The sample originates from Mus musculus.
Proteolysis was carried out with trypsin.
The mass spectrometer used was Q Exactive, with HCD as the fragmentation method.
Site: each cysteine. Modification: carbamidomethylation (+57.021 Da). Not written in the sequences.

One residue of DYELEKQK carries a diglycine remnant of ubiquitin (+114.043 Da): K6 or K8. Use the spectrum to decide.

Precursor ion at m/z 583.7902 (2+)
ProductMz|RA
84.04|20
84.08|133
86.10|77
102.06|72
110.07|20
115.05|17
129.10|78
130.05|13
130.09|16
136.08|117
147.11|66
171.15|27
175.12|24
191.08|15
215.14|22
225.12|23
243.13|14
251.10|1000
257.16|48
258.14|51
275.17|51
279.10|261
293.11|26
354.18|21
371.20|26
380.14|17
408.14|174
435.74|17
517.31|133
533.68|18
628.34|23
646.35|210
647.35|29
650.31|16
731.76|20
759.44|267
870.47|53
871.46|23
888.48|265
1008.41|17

y(1)+ at 147.11 and y(2)+ at 275.17 will fit K6 but will not fit K8. With the modification at K6, the peptide reads DYELEK[+114.0429]QK.

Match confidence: 99%
Annotated peaks: 84.04 (immonium E-H2O), 84.08 (immonium K-NH3), 86.10 (immonium L/I), 102.06 (immonium E), 129.10 (y(1)-H2O+), 130.09 (y(1)-NH3+), 136.08 (immonium Y), 147.11 (y(1)+), 215.14 (internal EL-CO), 225.12 (internal EL-H2O), 243.13 (internal EL), 251.10 (a(2)+), 257.16 (y(2)-H2O+), 258.14 (y(2)-NH3+), 275.17 (y(2)+), 279.10 (b(2)+), 293.11 (internal YE), 371.20 (internal K[+114.0429]Q), 380.14 (a(3)+), 408.14 (b(3)+), 435.74 (y(6)-H2O++), 517.31 (y(3)+), 628.34 (y(4)-H2O+), 646.35 (y(4)+), 759.44 (y(5)+), 870.47 (y(6)-H2O+), 888.48 (y(6)+)